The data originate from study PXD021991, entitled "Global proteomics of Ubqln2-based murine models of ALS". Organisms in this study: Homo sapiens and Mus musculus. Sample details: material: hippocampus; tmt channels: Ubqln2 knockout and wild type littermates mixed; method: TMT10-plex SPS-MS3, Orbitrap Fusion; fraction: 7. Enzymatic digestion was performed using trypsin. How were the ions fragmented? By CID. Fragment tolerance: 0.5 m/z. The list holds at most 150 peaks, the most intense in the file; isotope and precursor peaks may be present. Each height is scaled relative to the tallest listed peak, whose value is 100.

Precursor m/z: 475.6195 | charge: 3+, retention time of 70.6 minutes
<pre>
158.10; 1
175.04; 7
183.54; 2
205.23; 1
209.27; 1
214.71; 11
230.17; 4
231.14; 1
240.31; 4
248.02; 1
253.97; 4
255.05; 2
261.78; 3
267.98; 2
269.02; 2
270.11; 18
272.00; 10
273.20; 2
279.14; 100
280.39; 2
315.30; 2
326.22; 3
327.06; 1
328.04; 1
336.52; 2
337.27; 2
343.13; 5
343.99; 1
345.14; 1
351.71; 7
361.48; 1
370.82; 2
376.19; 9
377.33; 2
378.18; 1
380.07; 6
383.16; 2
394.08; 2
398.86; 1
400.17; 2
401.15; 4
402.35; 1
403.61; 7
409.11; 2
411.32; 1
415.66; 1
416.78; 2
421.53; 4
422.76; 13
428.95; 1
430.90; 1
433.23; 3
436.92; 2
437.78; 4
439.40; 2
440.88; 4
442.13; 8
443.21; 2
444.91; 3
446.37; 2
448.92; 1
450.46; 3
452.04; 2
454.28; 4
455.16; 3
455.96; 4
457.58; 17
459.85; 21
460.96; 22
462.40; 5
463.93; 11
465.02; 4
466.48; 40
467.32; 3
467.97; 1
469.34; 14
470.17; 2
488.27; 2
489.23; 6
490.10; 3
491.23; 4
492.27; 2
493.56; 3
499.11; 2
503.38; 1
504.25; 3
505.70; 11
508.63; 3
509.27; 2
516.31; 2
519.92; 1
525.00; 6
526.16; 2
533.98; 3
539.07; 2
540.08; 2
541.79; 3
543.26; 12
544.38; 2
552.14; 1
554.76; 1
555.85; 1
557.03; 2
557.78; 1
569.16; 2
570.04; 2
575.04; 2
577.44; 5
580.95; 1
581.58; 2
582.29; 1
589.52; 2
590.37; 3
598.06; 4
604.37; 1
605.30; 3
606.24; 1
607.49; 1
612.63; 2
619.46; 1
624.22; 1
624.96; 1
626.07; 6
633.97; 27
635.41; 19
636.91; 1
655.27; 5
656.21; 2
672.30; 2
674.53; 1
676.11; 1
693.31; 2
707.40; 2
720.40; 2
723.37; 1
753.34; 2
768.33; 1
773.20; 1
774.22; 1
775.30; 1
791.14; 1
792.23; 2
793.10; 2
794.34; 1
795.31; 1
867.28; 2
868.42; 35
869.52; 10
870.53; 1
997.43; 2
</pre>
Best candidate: (+229.16)-IVTPLDERPR (confidence 99%)
Mods: a TMT 6/10/11-plex tag on the N-terminus; Chemical formula: C60[13C]4H110N17[15N]O18; Calculated mass: 1423.8350 Da; Share of listed intensity explained: 30%; Bond coverage: 6 of 9; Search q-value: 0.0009; Source protein: SH3 domain-containing protein 19 (Sh3d19, Q91X43); Protein positions: 470-479; Protein's organism: Mus musculus; Precursor neutral mass: 1423.837 Da
Identified fragments: 175.04 y1, 272.00 y2, 214.71 y3++, 279.14 y4++, 541.79 y9++, 343.13 b1, 543.26 b3, 868.42 b6, 577.44 b8++, 442.13 b2 or y7++, 544.38 b3 iso1, 869.52 b6 iso1